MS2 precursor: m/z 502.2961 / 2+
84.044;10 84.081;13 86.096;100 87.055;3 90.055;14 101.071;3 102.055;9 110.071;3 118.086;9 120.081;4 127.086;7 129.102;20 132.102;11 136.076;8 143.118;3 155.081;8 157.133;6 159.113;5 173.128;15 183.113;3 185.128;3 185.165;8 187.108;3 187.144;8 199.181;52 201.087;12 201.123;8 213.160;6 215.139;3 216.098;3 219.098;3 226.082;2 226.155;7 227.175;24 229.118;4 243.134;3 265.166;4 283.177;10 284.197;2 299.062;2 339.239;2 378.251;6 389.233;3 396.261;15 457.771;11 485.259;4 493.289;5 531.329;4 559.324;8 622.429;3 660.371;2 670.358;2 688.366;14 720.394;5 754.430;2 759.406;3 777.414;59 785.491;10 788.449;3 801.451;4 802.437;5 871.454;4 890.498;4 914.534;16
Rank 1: LIGPKLYEA
Estimated confidence: confident
Could also be: none close
Share of listed intensity explained: 67%
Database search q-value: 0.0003
Protein match: General transcription and DNA repair factor IIH helicase/translocase subunit XPB (ERCC3, P19447)
Precursor neutral mass: 1002.578 Da
Stretches of unproven order: P4-L6
Peaks accounted for: 90.055 y1; 219.098 y2; 720.394 y6; 777.414 y7; 890.498 y8; 227.175 b2; 284.197 b3; 622.429 b6; 785.491 b7; 914.534 b8; 457.771 b8²⁺; 201.087 y2-H2O; 759.406 y7-H2O; 199.181 a2; 493.289 p-H2O²⁺; 127.086 internal GP-CO; 155.081 internal GP; 226.155 internal PK; 283.177 internal GPK; 339.239 internal PKL; 396.261 internal IGPK; 84.044 immonium E-H2O; 84.081 immonium K-NH3; 86.096 immonium L/I; 102.055 immonium E; 136.076 immonium Y

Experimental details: The sample derives from Homo sapiens. Recorded for this sample: run type: fraction series; strain: SK-N-MC expressing HLA-A*02:01; material: cells; health: Ewing sarcoma; treatment: interferon gamma; dose: 100 IU/mL; time: 24 h; extract: HLA class I peptides (bb7.2 immunoprecipitation); fraction: 9. Protease treatment was omitted before the peptides were measured. Tandem mass spectra were obtained on Orbitrap Fusion by means of HCD fragmentation.